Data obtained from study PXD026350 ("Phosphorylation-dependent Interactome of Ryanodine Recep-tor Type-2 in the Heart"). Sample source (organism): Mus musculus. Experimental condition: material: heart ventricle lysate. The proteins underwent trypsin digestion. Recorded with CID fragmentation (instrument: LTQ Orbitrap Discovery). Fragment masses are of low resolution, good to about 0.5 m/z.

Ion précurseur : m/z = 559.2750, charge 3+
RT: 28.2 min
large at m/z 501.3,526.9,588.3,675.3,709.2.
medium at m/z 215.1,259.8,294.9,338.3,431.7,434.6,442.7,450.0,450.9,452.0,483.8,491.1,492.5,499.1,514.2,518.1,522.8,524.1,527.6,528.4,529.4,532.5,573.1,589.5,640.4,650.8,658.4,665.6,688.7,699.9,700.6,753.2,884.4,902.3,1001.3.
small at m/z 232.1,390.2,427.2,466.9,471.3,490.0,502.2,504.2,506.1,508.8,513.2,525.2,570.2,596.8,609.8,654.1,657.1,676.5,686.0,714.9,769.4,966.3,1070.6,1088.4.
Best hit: (cam)-DSSGQRVDVSPTSQR (confidence 0.65) or D(cam)SSGQRVDVSPTSQR (confidence 0.05) or something unlisted (confidence 0.30)
Precursor neutral mass: 1674.803 Da
Fragment matches under the best match:
232.1	a2
294.9	y5(2+)
338.3	y6(2+)
390.2	y3
452.0	b8(2+)
491.1	y4
492.5	b9-H2O(2+)
501.3	b9(2+)
514.2	b5-H2O
570.2	y5-H2O
588.3	y5
589.5	y5 13C
665.6	y12(2+)
675.3	y6
676.5	y6 13C
699.9	y13-H2O(2+)
709.2	y13(2+)
884.4	b8-H2O
902.3	b8
1001.3	b9
1088.4	b10